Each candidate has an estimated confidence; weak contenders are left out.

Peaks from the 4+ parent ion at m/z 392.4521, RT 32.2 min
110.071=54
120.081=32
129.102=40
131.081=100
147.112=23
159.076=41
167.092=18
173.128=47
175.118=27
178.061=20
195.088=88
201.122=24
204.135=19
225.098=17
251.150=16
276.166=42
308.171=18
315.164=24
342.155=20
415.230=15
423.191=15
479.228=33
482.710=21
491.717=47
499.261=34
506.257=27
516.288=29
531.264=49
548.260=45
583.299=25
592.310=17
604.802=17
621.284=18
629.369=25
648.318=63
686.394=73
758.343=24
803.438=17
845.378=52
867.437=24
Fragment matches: {"175.118": "y1 +R", "276.166": "y2 +T", "506.257": "y4 +TE", "621.284": "y5 +D", "758.343": "y6 +H", "845.378": "y7 +S", "423.191": "y7^2", "491.717": "y8^2 +H", "548.260": "y9^2 +L", "604.802": "y10^2 +L", "648.318": "y11^2 +S", "201.122": "b2 +LS", "531.264": "b10^2", "482.710": "y8-18^2", "173.128": "a2", "131.081": "internal SA-28", "159.076": "internal SA", "225.098": "internal HS", "251.150": "internal LH", "110.071": "immonium H"}
What it could be:
- LSASLLHSHDTETR (0.99)
Calculated mass: 1565.7798 Da
Mass error: -0.3 ppm
Matched intensity: 56%
Bond coverage: 11 of 13
Source protein: Prolactin regulatory element-binding protein (PREB, A0AAA9RV38)
Protein positions: 57-70
Species: Bos taurus
Precursor neutral mass: 1565.779 Da
Order taken from the database: L1-S2, T11-E12
Further peaks fit a co-eluting peptide: IGHFQLM[Oxidation]QGK (3+), giving y1 147.112, y2 204.135, b3 308.171, y4 479.228, b5 583.299, y5 592.310, y7 867.437

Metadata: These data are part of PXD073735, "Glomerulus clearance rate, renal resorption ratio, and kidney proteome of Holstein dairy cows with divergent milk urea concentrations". The sample material stems from Bos taurus. Recorded for this sample: strain: German Holstein; material: kidney cortex and medulla; medium: total mixed ration, 15% crude protein. Digestion protease: trypsin. Measured on Q Exactive HF.